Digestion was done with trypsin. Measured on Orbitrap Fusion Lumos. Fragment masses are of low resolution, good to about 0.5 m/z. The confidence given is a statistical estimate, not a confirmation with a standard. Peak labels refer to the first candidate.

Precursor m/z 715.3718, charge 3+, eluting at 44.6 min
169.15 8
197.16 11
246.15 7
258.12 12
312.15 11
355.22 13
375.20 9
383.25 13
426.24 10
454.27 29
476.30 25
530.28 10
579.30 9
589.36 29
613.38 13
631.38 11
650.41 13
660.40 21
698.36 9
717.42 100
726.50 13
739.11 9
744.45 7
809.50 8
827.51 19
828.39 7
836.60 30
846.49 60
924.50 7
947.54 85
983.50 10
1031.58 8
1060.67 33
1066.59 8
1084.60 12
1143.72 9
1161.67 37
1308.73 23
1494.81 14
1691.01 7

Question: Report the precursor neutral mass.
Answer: Taking the proton mass 1.00728 off the m/z and then multiplying by 3 gives 2143.094 Da.

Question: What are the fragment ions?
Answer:
246.15  y2
375.20  y3
476.30  y4
589.36  y5
660.40  y6
717.42  y7
846.49  y8
947.54  y9
1060.67  y10
1161.67  y11
1308.73  y12
1494.81  y13
1691.01  y15
258.12  b3
355.22  b4
454.27  b5
650.41  b7
836.60  b8
983.50  b9
1084.60  b10
739.11  y13-H2O²⁺
1066.59  b10-H2O
426.24  a5

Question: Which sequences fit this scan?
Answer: AADPVPVWFTLTEGALTEAR
ID confidence: 99%